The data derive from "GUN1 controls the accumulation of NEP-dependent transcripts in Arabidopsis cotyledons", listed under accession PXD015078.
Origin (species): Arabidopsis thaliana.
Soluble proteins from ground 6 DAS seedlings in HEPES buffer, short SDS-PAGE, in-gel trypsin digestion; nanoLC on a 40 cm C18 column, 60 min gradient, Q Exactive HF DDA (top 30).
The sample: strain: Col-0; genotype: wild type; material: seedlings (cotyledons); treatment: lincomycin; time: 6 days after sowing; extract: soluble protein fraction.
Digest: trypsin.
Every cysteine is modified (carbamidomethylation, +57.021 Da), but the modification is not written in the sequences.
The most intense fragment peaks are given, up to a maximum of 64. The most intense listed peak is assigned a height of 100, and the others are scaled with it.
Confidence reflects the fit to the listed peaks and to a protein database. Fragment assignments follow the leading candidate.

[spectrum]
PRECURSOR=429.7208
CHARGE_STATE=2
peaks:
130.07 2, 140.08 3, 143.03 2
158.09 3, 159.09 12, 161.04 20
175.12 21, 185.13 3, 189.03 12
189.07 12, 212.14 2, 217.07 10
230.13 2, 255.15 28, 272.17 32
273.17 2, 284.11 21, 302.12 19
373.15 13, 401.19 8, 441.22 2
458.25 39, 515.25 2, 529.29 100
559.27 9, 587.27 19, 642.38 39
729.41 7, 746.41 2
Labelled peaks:
mz,ion
175.12,y1 +R
272.17,y2 +P
458.25,y3 +W
529.29,y4 +A
642.38,y5 +I
217.07,b2 +M[Oxidation]S[Dehydrated]
401.19,b4 +IA
587.27,b5 +W
158.09,y1-NH3
255.15,y2-NH3
441.22,y3-NH3
189.07,a2
559.27,a5
185.13,internal IA
159.09,immonium W
Ranked matches:
1) M[Oxidation]S[Dehydrated]IAWPR - 90%
Modified residues: oxidation on M1 and dehydration on S2 | Formula: C39H59N11O9S | Theoretical neutral mass: 857.4218 Da | Precursor mass error: +6.1 ppm | Backbone bonds with an ion: 5 of 6 | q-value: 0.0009 | Precursor neutral mass: 857.427 Da | Order not fixed by the main ion series: M1-S2